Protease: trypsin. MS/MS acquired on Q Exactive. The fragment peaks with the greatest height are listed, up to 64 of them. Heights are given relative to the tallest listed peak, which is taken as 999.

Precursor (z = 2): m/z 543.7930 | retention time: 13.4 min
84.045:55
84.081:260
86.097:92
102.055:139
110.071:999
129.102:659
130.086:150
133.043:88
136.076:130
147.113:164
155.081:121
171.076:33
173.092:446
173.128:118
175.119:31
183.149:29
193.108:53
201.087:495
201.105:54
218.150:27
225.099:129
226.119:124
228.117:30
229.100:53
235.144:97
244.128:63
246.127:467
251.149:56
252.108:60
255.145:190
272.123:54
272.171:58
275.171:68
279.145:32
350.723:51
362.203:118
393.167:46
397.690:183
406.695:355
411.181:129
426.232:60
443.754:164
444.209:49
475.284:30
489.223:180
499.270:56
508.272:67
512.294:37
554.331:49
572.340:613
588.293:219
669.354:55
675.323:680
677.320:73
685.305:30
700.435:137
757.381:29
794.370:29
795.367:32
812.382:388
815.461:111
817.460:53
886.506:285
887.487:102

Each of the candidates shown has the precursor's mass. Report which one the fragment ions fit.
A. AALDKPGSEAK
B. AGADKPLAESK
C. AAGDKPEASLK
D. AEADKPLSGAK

Option: D; peptide: AEADKPLSGAK. How many b and y ions match? 5 for A, 3 for B, 3 for C and 14 for D.

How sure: very high, 99%
Peaks accounted for: 84.045 [imm. E-H2O] | 84.081 [imm. K-NH3] | 86.097 [imm. L/I] | 102.055 [imm. E] | 129.102 [y1-H2O] | 130.086 [y1-NH3] | 147.113 [y1] | 173.092 [a2] | 201.087 [b2] | 218.150 [y2] | 244.128 [a3] | 272.123 [b3] | 275.171 [y3] | 350.723 [y7++] | 362.203 [y4] | 426.232 [int. PLSGA] | 443.754 [y9++] | 444.209 [int. EADK] | 475.284 [y5] | 499.270 [y10-H2O++] | 508.272 [y10++] | 554.331 [y6-H2O] | 572.340 [y6] | 700.435 [y7] | 815.461 [y8] | 886.506 [y9]